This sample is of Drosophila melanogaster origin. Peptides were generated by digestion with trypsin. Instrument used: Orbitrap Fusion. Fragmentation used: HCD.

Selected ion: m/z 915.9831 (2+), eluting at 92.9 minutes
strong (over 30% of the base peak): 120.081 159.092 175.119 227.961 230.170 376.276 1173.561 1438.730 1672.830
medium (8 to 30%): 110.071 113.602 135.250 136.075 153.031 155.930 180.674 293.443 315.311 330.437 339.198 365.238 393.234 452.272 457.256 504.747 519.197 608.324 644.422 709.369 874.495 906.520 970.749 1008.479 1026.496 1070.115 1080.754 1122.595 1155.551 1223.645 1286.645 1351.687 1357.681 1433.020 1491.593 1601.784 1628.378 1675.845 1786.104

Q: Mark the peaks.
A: 120.08: imm(F), 136.08: imm(Y), 159.09: imm(W), 175.12: y1, 230.17: intact tag, 365.24: a1, 393.23: b1, 452.27: a2, 457.26: y3-NH3, 608.32: b3, 709.37: b4, 906.52: y7, 1008.48: b7-H2O, 1026.50: b7, 1122.60: y9, 1155.55: b8-H2O, 1173.56: b8, 1223.65: y10, 1286.65: b9, 1351.69: y11, 1357.68: b10, 1438.73: y12

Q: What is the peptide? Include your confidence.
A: [TMT6plex]-YSQTSETFLAWLR [0.99]

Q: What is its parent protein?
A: Short stop, isoform H (shot, A1Z9J3), residues 6119 to 6131.

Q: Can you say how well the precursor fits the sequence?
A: The expected m/z is 915.9830, making the error +0.1 ppm.

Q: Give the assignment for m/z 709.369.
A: The peak at m/z 709.369 is b4: the first 4 residues (YSQT), charge 1+.